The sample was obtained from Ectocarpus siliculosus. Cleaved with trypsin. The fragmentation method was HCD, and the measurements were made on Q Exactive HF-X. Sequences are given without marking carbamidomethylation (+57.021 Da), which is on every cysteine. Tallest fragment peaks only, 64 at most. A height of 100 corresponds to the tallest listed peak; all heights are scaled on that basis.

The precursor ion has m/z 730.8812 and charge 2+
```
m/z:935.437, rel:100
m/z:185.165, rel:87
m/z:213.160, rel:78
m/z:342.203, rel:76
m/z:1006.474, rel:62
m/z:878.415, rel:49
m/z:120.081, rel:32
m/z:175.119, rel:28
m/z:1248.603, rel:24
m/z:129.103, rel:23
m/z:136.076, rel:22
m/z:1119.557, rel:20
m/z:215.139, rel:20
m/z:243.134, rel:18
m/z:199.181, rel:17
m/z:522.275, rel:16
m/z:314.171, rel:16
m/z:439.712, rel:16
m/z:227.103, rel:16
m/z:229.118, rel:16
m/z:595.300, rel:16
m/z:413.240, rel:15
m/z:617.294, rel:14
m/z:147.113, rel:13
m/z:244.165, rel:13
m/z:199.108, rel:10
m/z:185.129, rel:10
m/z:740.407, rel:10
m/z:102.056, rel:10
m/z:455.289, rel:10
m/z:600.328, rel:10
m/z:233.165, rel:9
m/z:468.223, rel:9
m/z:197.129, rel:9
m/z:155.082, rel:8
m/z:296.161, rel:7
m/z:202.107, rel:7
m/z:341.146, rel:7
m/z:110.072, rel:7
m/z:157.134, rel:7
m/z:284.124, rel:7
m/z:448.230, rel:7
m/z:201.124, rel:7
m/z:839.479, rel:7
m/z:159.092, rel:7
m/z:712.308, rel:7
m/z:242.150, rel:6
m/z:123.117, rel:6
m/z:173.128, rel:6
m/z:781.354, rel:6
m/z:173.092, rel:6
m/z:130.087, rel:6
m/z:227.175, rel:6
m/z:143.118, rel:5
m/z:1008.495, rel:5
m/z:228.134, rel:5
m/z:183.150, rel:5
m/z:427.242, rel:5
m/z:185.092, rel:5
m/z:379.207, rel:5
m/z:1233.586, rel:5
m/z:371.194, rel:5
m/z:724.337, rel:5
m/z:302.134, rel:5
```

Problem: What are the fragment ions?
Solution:
- 102.056: Imm-E
- 120.081: Imm-F
- 155.082: internal GP
- 157.134: internal LA-CO
- 159.092: Imm-W
- 175.119: y1
- 185.129: internal LA
- 185.165: a2
- 201.124: internal VE-CO
- 213.160: b2
- 215.139: internal EL-CO
- 229.118: internal VE
- 242.150: internal LAG
- 243.134: internal EL
- 284.124: internal PGE
- 296.161: internal ELA-H2O
- 314.171: internal ELA
- 341.146: internal GPGE
- 342.203: b3
- 371.194: internal ELAG
- 413.240: internal VELA
- 439.712: y7 2+
- 448.230: y3
- 455.289: b4
- 468.223: y8 2+
- 595.300: y4
- 724.337: y5
- 878.415: y7
- 935.437: y8
- 1006.474: y9
- 1119.557: y10
- 1248.603: y11

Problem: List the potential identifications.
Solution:
#1 LVELAGPGEFSWR - confident

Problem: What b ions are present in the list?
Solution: b2, b3 and b4.

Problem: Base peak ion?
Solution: m/z 935.437 is y8: the last 8 residues (GPGEFSWR), charge 1+.